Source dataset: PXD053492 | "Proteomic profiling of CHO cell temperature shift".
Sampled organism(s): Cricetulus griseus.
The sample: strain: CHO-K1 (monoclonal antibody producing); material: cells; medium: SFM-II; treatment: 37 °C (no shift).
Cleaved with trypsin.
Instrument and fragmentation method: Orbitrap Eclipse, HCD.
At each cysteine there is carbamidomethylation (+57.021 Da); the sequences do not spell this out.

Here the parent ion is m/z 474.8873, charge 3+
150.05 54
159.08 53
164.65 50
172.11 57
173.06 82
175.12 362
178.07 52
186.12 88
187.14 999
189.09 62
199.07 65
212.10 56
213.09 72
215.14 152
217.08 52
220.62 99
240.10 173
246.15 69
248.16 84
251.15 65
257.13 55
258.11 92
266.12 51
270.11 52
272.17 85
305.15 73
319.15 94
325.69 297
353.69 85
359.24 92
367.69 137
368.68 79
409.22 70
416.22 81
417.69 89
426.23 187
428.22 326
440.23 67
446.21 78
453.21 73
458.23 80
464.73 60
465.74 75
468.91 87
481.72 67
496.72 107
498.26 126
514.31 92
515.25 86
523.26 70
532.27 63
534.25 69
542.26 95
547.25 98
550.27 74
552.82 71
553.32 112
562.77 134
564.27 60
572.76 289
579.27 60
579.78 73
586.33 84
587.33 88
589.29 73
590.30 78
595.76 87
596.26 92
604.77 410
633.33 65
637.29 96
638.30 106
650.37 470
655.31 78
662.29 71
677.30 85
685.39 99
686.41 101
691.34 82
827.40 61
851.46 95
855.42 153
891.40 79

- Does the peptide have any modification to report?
  Yes, oxidation on M8.

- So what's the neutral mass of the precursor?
  1421.640 Da, i.e. (m/z − 1.00728) × 3.

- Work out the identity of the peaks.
  248.16 y2 +TK | 417.69 y7++ | 891.40 y8 +G | 446.21 y8++ | 496.72 y9++ +T | 547.25 y10++ +T | 604.77 y11++ +D | 215.14 b2 +TL | 532.27 b5 +DTT | 589.29 b6 +G | 827.40 y8-CH4SO | 595.76 y11-H2O++ | 596.26 y11-NH3++ | 187.14 a2

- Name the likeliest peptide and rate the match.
  TLDTTGHM[+15.9949]SSQTK, probability 0.99

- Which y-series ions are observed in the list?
  y2, y7, y8, y9, y10 and y11.

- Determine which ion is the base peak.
  The peak at m/z 187.14 is assigned to a2, which represents the first 2 residues (TL), charge 1+, minus CO.